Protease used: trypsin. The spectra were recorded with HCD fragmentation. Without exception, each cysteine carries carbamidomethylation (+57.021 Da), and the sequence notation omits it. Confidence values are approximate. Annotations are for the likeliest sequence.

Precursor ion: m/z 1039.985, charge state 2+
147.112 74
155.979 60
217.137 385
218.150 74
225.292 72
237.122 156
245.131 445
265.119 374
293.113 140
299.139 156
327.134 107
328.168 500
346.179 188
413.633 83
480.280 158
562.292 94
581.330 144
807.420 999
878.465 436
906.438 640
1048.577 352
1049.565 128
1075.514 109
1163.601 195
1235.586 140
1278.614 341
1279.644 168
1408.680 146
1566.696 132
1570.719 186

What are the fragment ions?
ion	m/z
y1 +K	147.112
y2 +A	218.150
y4 +YV	480.280
y5 +T	581.330
y7 +PE	807.420
y8 +A	878.465
y10 +GI	1048.577
y11 +N(deam)	1163.601
y12 +D	1278.614
y14 +YE	1570.719
b2 +MI	245.131
b3 +T	346.179
b3-H2O	328.168
a2	217.137
int TY-CO	237.122
int TY	265.119
int YE	293.113
int YY-CO	299.139
int YY	327.134

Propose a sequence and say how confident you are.
1. MITYYEDN(deam)GIAPETYVAK: 95%

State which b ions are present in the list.
b2 and b3.

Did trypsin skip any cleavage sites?
No missed sites.

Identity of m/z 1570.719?
Ion: y14. m/z: 1570.719. Corresponds to the last 14 residues (YEDNGIAPETYVAK), charge 1+.

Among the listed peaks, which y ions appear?
y1, y2, y4, y5, y7, y8, y10, y11, y12 and y14.